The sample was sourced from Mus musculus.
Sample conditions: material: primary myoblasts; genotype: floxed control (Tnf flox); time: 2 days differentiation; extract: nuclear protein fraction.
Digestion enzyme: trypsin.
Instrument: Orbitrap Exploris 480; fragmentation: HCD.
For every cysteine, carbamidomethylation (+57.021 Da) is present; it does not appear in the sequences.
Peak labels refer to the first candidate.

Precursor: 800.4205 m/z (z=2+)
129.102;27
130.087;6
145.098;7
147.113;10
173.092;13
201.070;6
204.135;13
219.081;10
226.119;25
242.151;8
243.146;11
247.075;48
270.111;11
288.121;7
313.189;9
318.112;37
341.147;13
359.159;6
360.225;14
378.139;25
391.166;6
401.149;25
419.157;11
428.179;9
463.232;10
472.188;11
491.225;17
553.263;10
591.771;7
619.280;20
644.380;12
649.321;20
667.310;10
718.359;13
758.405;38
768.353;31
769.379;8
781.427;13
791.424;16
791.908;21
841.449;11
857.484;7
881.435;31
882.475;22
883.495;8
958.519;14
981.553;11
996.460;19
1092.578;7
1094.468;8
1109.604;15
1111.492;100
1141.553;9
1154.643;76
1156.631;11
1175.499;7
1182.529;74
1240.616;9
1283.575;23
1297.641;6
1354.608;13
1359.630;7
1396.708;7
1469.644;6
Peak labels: 147.113 = y(1), 204.135 = y(2), 360.225 = y(4), 644.380 = y(7), 781.427 = y(8), 882.475 = y(9), 981.553 = y(10), 1109.604 = y(11), 378.139 = b(3), 491.225 = b(4), 619.280 = b(5), 718.359 = b(6), 1141.553 = b(10), 1240.616 = b(11), 1297.641 = b(12), 649.321 = b(12)++, 1396.708 = b(13), 129.102 = y(1)-H2O, 130.087 = y(1)-NH3, 1092.578 = y(11)-NH3, 996.460 = b(9)-NH3, 463.232 = a(4), 791.424 = precursor-H2O++, 791.908 = precursor-NH3++, 313.189 = internal VGVG
Best hit: (pyro)-QEHIQVTHGQVGVGK
P(correct): 99%
Competing matches: none
Modifications: cyclisation to pyroglutamate on the N-terminus
Monoisotopic mass: 1598.8165 Da
Precursor mass error: +6.2 ppm
Matched intensity: 31%
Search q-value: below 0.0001
From protein: Titin (Ttn, A2ASS6)
Residues: 684-698
Protein's organism: Mus musculus
Order taken from the database: Q1-H3, G9-Q10